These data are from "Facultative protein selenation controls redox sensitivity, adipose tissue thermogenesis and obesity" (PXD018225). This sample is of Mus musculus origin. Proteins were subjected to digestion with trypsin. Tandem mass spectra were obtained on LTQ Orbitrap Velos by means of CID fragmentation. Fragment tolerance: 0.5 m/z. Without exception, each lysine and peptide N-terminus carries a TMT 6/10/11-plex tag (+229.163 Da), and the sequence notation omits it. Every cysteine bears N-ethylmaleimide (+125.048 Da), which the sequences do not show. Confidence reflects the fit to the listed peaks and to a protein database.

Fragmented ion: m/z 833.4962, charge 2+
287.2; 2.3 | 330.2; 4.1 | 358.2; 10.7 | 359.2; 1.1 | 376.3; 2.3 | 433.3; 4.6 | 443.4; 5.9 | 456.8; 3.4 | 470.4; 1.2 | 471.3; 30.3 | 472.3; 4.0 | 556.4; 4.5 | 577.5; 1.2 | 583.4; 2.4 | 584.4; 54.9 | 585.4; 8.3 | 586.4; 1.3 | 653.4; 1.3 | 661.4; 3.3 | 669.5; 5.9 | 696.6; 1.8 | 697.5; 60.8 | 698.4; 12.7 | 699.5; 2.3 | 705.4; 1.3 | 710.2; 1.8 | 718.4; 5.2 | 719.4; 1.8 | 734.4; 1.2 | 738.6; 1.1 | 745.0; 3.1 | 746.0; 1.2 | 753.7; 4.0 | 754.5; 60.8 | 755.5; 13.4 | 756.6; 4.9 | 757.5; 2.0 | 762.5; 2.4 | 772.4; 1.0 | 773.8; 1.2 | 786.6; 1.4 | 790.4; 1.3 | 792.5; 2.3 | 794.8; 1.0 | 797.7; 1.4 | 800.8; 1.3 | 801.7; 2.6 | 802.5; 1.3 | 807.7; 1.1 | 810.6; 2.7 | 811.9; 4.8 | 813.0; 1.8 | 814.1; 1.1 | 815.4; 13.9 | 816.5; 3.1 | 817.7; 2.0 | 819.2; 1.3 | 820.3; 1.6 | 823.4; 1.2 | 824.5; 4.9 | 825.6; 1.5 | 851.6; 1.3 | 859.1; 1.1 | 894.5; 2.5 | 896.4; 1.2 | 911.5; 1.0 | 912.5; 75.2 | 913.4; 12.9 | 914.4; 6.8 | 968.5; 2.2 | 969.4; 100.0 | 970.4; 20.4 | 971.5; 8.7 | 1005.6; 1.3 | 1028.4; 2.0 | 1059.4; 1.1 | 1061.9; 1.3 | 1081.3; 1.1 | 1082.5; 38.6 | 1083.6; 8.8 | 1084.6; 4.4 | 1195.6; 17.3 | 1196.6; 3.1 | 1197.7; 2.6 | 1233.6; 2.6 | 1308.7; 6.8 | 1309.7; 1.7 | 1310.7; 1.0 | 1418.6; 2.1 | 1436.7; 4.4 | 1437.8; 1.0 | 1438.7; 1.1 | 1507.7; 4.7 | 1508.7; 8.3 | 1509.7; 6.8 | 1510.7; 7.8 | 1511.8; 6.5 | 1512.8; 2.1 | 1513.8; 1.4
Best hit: GALLLGPPGCGK
Estimated confidence: 0.99
Calculated mass: 1664.9689 Da; Error: +5.3 ppm; Bond coverage: 11 of 11; Protein's organism: Mus musculus; Precursor neutral mass: 1664.978 Da; Order not shown by the fragments: none
Ions assigned: 376.3 (y1); 433.3 (y2); 661.4 (y3); 718.4 (y4); 815.4 (y5); 912.5 (y6); 456.8 (y6++); 969.4 (y7); 1082.5 (y8); 1195.6 (y9); 1308.7 (y10); 287.2 (b1); 358.2 (b2); 471.3 (b3); 584.4 (b4); 697.5 (b5); 754.5 (b6); 1233.6 (b10); 894.5 (y6-H2O); 330.2 (a2); 443.4 (a3); 556.4 (a4); 669.5 (a5); 824.5 (prec-H2O++); 472.3 (b3 iso1); 585.4 (b4 iso1); 698.4 (b5 iso1); 719.4 (y4 iso1); 755.5 (b6 iso1); 816.5 (y5 iso1); 913.4 (y6 iso1); 970.4 (y7 iso1); 1083.6 (y8 iso1); 1196.6 (y9 iso1); 1309.7 (y10 iso1)